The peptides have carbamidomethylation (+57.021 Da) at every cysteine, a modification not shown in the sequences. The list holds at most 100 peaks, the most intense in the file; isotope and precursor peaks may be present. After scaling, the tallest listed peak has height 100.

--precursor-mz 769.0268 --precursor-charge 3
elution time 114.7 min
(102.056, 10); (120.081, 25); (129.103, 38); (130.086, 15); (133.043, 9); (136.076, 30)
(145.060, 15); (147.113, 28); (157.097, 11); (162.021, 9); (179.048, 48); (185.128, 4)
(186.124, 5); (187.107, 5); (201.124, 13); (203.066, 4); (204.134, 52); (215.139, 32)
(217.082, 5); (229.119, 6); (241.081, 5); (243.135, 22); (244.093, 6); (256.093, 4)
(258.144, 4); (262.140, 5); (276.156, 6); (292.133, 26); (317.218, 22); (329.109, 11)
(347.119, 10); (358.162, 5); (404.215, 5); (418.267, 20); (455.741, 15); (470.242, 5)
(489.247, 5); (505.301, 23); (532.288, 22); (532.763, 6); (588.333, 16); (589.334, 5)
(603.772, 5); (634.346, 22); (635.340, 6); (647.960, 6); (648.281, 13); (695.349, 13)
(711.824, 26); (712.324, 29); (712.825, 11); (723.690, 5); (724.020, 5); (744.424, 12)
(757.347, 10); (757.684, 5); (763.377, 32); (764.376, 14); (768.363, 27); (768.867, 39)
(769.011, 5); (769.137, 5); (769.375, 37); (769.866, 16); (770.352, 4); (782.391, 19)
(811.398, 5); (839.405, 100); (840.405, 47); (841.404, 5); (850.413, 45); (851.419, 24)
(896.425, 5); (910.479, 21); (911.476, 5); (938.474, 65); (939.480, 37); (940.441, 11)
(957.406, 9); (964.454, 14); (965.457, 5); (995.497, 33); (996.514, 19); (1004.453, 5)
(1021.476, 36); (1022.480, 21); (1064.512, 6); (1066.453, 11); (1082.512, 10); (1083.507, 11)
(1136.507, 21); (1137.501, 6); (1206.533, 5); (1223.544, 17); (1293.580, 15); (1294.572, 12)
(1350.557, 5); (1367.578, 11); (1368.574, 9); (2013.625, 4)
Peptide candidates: {"IRFDYSGVGSSDGNSEESTLGK": "very high, 99%"}
Formula: C96H149N27O39; Monoisotopic mass: 2304.0506 Da; Explained intensity: 65%; Bonds covered: 18 of 21; Protein match: Palmitoyl-protein thioesterase ABHD10, mitochondrial (ABHD10, Q9NUJ1); Position in protein: 108-129; Organism: Homo sapiens; Observed mass: 2304.059 Da; Residues whose order the peaks leave open: I1-D4
Peak identities:
- 102.056: imm(E)
- 120.081: imm(F)
- 129.103: y1-H2O
- 130.086: y1-NH3
- 136.076: imm(Y)
- 145.060: SG internal
- 147.113: y1
- 157.097: GV internal
- 186.124: y2-H2O
- 187.107: y2-NH3
- 201.124: y4-NH3^2
- 203.066: SD internal
- 204.134: y2
- 215.139: TL internal
- 217.082: SE internal
- 317.218: y3
- 347.119: GSSD internal
- 418.267: y4
- 489.247: b9-H2O^2
- 505.301: y5
- 532.288: b4
- 532.763: b10-H2O^2
- 634.346: y6
- 695.349: b5
- 763.377: y7
- 764.376: y7 isotope
- 782.391: b6
- 839.405: b7
- 840.405: b7 isotope
- 841.404: b7 2nd isotope
- 850.413: y8
- 851.419: y8 isotope
- 910.479: a8
- 911.476: a8 isotope
- 938.474: b8
- 939.480: b8 isotope
- 964.454: y9
- 965.457: y9 isotope
- 995.497: b9
- 1004.453: y10-NH3
- 1021.476: y10
- 1022.480: y10 isotope
- 1064.512: b10-H2O
- 1082.512: b10
- 1083.507: b10 isotope
- 1136.507: y11
- 1137.501: y11 isotope
- 1206.533: y12-NH3
- 1223.544: y12
- 1350.557: y14-NH3
- 1367.578: y14
- 1368.574: y14 isotope

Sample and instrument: The sample originates from Homo sapiens. Sample conditions: material: colorectal tissue, microdissected cells (FFPE); clinical group: cancer. Note that fragmentation was by HCD.